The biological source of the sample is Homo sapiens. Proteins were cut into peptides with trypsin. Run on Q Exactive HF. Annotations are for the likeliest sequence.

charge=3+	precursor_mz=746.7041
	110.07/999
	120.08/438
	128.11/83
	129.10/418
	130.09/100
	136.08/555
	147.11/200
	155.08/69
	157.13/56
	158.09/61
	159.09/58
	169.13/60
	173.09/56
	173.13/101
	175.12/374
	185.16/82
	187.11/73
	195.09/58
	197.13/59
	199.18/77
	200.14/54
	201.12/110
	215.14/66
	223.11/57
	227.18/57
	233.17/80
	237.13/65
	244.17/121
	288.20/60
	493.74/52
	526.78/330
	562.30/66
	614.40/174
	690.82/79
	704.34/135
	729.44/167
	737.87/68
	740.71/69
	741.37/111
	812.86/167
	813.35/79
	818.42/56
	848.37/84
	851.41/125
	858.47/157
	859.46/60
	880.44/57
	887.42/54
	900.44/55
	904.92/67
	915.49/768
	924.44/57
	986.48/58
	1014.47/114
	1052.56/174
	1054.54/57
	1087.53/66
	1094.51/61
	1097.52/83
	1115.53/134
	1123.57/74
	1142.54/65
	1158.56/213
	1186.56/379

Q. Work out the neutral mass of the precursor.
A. 2237.090 Da, from (m/z − 1.00728) × 3.

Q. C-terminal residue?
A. R (arginine).

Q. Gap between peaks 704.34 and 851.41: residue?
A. The spacing comes out at 147.07. That corresponds to phenylalanine (F), residue mass 147.07.

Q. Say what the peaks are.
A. y1 +R = 175.12, y6 = 614.40, y7 +D = 729.44, y8 +E = 858.47, y9 +G = 915.49, y10 +H = 1052.56, y10++ = 526.78, y11++ +A = 562.30, b6 = 704.34, b7 +F = 851.41, b8 +Y = 1014.47, b9 +T = 1115.53, b10 +A = 1186.56, b12++ +HG = 690.82, b14++ +ED = 812.86, b15++ +A = 848.37, b16++ +L = 904.92, y1-NH3 = 158.09, b9-H2O = 1097.52, a2 = 233.17, a8 = 986.48, a9 = 1087.53, a10 = 1158.56, p-H2O+++ = 740.71, internal-TA-H2O = 155.08, internal-TA = 173.09, internal-HG = 195.09, internal-LL-CO = 199.18, internal-LL = 227.18, immonium H = 110.07, immonium F = 120.08, immonium Y = 136.08

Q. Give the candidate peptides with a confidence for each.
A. {"LFDRGDFYTAHGEDALLAAR": "99%"}

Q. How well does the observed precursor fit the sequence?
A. theoretical_mz=746.7028; error=+1.8 ppm.

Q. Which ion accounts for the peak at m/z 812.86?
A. m/z 812.86 corresponds to b14++, i.e. the first 14 residues (LFDRGDFYTAHGED), charge 2+.

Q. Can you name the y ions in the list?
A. y1, y6, y7, y8, y9, y10 and y11.

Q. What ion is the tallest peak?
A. For m/z 110.07, the assignment is immonium H: the immonium ion of histidine.